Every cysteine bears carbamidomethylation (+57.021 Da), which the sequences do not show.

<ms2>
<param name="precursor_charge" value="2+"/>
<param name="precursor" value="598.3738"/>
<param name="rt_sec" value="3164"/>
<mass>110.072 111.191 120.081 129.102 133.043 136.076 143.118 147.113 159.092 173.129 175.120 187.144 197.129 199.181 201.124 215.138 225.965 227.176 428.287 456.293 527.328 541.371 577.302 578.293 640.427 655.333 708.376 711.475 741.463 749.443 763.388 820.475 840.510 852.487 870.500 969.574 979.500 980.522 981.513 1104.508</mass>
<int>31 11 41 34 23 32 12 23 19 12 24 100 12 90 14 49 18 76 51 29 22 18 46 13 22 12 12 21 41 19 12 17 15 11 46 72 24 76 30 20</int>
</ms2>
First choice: LLVETIAPAIR, probability 99%
Mods: none
Chemical formula: C55H98N14O15
Error: -0.5 ppm
Residues whose order the peaks leave open: T5-I6, P8-I10
What each peak is:
175.120 → y1
456.293 → y4
527.328 → y5
741.463 → y7
870.500 → y8
969.574 → y9
227.176 → b2
852.487 → y8-H2O
199.181 → a2

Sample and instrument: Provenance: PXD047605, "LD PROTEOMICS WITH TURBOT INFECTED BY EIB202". The sample analysed here came from Scophthalmus maximus. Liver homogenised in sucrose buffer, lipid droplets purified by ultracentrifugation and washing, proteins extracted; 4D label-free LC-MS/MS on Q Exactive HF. The sample: material: liver lipid droplets; time: 48 hours post-injection; treatment: PBS injection (control). The proteins underwent trypsin digestion. Mass spectrometer: Q Exactive HF. Fragmentation method: HCD.